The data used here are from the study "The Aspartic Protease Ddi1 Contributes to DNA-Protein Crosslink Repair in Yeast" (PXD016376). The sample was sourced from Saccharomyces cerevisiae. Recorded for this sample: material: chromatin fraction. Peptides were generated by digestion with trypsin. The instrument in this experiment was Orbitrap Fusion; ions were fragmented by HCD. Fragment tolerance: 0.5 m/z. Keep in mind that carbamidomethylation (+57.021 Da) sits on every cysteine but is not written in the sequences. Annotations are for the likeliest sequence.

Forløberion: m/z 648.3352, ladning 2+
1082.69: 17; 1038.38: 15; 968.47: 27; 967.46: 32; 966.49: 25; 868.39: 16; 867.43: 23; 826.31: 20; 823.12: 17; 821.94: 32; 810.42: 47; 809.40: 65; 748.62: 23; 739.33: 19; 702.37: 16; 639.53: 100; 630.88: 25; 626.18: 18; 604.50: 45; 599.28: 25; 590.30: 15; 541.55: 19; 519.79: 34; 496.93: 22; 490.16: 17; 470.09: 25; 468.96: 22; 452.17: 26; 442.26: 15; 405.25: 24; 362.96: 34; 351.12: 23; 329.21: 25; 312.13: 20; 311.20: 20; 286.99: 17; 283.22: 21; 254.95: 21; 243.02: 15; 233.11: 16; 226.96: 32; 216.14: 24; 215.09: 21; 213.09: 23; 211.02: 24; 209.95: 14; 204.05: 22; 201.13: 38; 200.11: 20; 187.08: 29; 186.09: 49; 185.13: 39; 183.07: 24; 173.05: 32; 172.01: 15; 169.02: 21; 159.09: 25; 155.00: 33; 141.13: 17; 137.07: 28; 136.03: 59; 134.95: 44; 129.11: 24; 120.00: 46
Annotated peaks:
y2: 204.05
y3: 351.12
y4: 452.17
y5: 599.28
y7: 809.40
y7^2+: 405.25
y9: 967.46
b2: 200.11
b3: 329.21
y1-18: 129.11
y2-18: 186.09
b2-17: 183.07
b3-18: 311.20
b5-17: 470.09
b8-18: 826.31
a2: 172.01
precursor-18^2+: 639.53
Imm-F: 120.00
Sequences that fit: {"QAEGTPLFTFGK": 0.99}
Chemical formula: C60H90N14O18; Precursor mass error: +0.1 ppm; Intensity explained: 34%; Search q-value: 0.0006; Protein: Nucleoporin NUP1 (NUP1, P20676); Protein's organism: Saccharomyces cerevisiae; Measured neutral mass: 1294.656 Da; Residues whose order the peaks leave open: Q1-A2, G4-T5, P6-L7, G11-K12